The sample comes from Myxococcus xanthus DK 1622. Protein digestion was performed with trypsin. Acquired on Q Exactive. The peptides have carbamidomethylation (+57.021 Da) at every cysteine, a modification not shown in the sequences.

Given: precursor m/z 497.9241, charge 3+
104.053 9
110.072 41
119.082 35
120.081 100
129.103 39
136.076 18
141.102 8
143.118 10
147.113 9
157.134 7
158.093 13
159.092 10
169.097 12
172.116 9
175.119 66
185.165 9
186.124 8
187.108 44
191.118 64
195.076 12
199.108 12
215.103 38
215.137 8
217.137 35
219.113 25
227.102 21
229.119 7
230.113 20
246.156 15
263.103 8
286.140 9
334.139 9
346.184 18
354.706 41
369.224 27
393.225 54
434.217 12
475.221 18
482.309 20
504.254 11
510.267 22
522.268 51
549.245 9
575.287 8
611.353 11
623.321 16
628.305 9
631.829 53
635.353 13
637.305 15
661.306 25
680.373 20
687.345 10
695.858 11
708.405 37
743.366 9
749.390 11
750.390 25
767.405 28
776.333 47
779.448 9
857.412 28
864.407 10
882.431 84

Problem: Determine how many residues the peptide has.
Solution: Its length is 12 residues.

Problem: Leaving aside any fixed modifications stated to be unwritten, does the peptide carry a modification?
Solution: None.

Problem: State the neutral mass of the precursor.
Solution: Multiplying (m/z − 1.00728) by 3 gives a neutral mass of 1490.750 Da.

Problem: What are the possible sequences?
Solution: {"TQLRDENLEFAR": "almost certain"}

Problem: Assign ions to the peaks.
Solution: 175.119 (y1 +R) | 246.156 (y2 +A) | 393.225 (y3 +F) | 522.268 (y4 +E) | 635.353 (y5 +L) | 749.390 (y6 +N) | 575.287 (y9(2+) +RDE) | 631.829 (y10(2+) +L) | 695.858 (y11(2+) +Q) | 230.113 (b2 +TQ) | 743.366 (b6) | 857.412 (b7 +N) | 158.093 (y1-NH3) | 504.254 (y4-H2O) | 623.321 (y10-NH3(2+)) | 687.345 (y11-NH3(2+)) | 120.081 (imm F)